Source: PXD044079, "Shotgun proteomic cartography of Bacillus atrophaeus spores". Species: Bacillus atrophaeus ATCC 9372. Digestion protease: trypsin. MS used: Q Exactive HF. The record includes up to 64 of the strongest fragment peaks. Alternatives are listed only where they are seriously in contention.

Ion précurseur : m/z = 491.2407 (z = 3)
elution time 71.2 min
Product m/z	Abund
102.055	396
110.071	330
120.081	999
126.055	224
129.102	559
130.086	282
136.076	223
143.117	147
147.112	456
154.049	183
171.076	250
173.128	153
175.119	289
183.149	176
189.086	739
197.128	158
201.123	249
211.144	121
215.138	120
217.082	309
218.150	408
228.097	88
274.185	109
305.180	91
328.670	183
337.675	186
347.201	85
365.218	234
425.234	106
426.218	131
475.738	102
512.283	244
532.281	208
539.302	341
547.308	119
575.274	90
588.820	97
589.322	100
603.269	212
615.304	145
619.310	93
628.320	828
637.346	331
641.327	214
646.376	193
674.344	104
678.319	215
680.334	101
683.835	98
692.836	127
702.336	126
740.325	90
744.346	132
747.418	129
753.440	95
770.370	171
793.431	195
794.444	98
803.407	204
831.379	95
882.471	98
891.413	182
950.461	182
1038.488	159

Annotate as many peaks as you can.
y1 +K 147.112
y2 +A 218.150
y3 +F 365.218
y4 +F 512.283
y5 +E 641.327
y6 +E 770.370
y10^2+ 628.320
y11^2+ +E 692.836
b2 +SE 217.082
b5 +TRE 603.269
b6 +V 702.336
b7 +E 831.379
y1-H2O 129.102
y1-NH3 130.086
y2-NH3 201.123
y7-H2O^2+ 426.218
y10-H2O^2+ 619.310
y11-H2O^2+ 683.835
a2 189.086
a5 575.274
a6 674.344
imm. E 102.055
imm. F 120.081

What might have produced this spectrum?
1. SETREVEEFFAK - 0.99

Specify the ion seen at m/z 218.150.
At m/z 218.150 the ion is y2, which denotes the last 2 residues (AK), charge 1+.

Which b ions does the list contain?
b2, b5, b6 and b7.

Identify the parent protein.
Adenylosuccinate lyase (BATR1942_00745, A0ABM5LTJ1), residues 246 to 257.